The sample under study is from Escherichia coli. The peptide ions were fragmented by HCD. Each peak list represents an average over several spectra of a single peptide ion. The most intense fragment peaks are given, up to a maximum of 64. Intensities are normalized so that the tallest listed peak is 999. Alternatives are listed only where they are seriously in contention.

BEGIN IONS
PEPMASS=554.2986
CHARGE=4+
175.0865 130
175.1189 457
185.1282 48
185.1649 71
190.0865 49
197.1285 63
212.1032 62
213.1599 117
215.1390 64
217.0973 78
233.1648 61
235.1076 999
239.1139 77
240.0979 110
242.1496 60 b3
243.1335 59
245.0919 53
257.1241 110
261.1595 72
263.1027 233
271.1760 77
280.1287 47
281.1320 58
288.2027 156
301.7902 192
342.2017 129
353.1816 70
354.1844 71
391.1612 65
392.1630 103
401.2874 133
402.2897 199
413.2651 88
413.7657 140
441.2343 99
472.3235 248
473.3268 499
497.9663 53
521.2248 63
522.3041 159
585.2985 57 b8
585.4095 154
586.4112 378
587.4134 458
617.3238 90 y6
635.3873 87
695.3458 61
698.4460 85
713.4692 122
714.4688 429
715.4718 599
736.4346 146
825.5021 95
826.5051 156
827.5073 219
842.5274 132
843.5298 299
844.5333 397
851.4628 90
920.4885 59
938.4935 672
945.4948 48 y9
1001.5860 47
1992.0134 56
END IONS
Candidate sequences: {"VAAASAGGIVGSLSQSQLGNLGEK": "possible, 60%"}